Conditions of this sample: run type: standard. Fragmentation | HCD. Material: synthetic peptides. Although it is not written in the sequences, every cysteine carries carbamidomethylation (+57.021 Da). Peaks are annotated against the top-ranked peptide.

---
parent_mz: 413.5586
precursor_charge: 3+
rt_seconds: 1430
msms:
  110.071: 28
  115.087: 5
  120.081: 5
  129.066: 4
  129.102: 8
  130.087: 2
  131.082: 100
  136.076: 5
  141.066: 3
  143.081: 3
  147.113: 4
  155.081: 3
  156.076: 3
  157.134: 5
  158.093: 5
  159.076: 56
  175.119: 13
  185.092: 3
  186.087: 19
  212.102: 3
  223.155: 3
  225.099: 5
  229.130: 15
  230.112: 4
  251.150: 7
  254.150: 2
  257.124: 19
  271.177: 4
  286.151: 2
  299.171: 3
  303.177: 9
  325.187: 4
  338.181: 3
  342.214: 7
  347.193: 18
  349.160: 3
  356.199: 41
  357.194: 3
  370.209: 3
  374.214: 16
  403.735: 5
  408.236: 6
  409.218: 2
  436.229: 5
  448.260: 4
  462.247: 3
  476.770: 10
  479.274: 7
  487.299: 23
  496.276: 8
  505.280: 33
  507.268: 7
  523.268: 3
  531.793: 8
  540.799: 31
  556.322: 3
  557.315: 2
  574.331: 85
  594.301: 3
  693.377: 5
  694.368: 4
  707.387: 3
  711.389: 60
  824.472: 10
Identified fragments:
110.071,imm H
115.087,internal-AA-CO
129.066,internal-AG
131.082,a2
141.066,b2-H2O
143.081,internal-AA
158.093,y1-NH3
159.076,b2
175.119,y1
186.087,internal-AGG
212.102,b3-H2O
223.155,internal-LH-CO
225.099,internal-HS
229.130,y2-NH3
230.112,b3
251.150,internal-LH
257.124,internal-AAGG
286.151,y3-NH3
299.171,internal-GGAL
303.177,y3
338.181,internal-LHS
347.193,y7-H2O²⁺
356.199,y7²⁺
374.214,y4
403.735,y8-H2O²⁺
409.218,internal-ALHS
448.260,y9²⁺
476.770,y10²⁺
487.299,y5
496.276,y11-H2O²⁺
505.280,y11²⁺
531.793,y12-H2O²⁺
540.799,y12²⁺
556.322,y6-H2O
574.331,y6
693.377,y7-H2O
694.368,y7-NH3
711.389,y7
824.472,y8
Candidate: SAAGGALHSLAGAR (very high, 99%)
Chemical formula: C51H87N19O17
Calculated mass: 1237.6527 Da
Mass error: +1.0 ppm
Explained intensity: 87%
Backbone bonds with an ion: 11 of 13
Order not fixed by the main ion series: S1-A2, G12-A13